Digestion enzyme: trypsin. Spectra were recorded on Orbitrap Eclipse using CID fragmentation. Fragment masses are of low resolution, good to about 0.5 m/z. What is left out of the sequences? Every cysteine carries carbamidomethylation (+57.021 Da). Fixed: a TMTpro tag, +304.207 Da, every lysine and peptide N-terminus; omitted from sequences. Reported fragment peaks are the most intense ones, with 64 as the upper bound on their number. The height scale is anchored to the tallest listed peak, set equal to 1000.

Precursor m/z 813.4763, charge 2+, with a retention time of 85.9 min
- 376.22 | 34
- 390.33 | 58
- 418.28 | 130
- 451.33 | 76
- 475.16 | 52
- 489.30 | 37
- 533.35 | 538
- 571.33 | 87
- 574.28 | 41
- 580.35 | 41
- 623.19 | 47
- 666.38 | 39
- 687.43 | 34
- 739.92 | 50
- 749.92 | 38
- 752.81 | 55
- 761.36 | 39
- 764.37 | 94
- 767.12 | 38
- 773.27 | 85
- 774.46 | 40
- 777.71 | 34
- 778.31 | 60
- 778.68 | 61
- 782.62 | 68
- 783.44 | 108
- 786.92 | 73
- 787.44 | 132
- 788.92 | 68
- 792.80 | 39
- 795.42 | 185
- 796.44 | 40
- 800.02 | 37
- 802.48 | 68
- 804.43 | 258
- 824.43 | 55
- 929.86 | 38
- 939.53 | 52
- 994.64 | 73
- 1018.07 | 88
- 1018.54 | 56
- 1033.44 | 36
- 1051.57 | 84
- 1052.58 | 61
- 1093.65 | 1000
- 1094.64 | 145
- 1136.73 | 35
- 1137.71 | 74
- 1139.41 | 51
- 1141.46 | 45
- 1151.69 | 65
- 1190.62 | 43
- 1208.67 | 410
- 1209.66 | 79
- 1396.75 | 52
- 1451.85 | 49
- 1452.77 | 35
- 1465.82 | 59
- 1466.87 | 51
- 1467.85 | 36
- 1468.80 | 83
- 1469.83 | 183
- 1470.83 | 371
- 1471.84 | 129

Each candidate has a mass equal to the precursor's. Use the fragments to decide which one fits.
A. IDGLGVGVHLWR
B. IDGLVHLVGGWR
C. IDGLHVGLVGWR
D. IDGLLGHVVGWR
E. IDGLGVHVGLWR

B - IDGLVHLVGGWR.

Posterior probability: 0.99
Assigned peaks: a1 390.33 | b1 or y3 418.28 | y4 475.16 | b2 533.35 | y5 574.28 | y6 687.43 | b5 802.48 | parent-H2O²⁺ 804.43 | y7 824.43 | b6 939.53 | y10 1093.65 | y10 13C 1094.64 | b8 1151.69 | y11-H2O 1190.62 | y11 1208.67 | y11 13C 1209.66 | b11 1451.85 | b11 13C 1452.77